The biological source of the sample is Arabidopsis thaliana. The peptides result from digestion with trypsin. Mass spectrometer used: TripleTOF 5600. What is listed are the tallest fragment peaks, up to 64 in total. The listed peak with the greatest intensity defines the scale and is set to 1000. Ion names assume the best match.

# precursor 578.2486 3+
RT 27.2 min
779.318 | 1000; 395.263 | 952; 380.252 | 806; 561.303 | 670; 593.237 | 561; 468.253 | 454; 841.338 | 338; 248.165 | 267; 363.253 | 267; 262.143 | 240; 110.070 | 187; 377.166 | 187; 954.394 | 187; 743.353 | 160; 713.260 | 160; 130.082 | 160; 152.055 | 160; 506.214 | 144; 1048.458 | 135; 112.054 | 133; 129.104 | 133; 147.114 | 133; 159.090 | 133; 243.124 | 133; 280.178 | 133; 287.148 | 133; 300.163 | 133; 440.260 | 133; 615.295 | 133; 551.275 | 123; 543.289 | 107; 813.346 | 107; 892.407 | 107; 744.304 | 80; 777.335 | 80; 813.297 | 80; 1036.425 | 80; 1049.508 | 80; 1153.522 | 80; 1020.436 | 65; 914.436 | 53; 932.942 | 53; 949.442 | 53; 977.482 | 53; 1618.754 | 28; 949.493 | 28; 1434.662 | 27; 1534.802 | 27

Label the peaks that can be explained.
y1 +K 147.114
y2 +D 262.143
y3 +D 377.166
y4 +E 506.214
y5 +S 593.237
y6 +W 779.318
y7 +I 892.407
b5 713.260
b6 +Q 841.338
b7 +I 954.394
y1-H2O 129.104
b4-H3PO4 468.253
b5-H3PO4 615.295
b6-H3PO4 743.353
imm(W) 159.090

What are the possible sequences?
IRS[Phospho]EM[Oxidation]QIWSEDDK [0.99]

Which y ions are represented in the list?
y1, y2, y3, y4, y5, y6 and y7.

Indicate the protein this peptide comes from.
Sucrose-phosphate synthase 4 (SPS4, F4JLK2), residues 178 to 190; the same sequence is also encoded elsewhere (other genes: 4).

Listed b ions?
b5, b6 and b7.